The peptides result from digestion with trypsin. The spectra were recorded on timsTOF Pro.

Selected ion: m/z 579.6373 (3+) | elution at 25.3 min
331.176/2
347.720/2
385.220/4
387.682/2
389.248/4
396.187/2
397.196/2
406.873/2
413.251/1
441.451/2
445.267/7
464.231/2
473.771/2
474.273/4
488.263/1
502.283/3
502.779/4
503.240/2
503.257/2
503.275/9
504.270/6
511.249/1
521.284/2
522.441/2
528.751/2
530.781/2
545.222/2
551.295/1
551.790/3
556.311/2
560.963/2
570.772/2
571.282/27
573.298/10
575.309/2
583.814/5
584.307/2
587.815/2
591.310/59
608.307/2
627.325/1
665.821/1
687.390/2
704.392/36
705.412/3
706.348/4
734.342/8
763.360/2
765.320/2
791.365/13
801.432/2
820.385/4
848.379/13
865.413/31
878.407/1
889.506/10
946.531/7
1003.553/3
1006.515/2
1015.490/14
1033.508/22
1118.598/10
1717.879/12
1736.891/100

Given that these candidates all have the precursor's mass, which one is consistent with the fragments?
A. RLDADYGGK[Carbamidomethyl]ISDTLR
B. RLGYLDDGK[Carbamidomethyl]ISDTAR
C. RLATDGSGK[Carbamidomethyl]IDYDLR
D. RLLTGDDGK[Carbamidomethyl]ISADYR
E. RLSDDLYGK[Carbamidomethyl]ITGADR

(A)
Matched ions (b and y): 18 for A, 0 for B, 0 for C, 0 for D and 0 for E.

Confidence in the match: highly likely
Peak assignments:
385.220 b3
387.682 b7-17^2
389.248 y3
396.187 b7^2
413.251 GGK[Carbamidomethyl]I internal
445.267 y7^2
473.771 y8^2
502.283 y9^2
504.270 y4
571.282 b5
573.298 y5-18
575.309 y10-17^2
583.814 y10^2
591.310 y5
608.307 b11-18^2
665.821 b12-18^2
704.392 y6
706.348 a6
734.342 b6
791.365 b7
848.379 b8
889.506 y7
946.531 y8
1003.553 y9
1015.490 b9-18
1033.508 b9
1736.891 precursor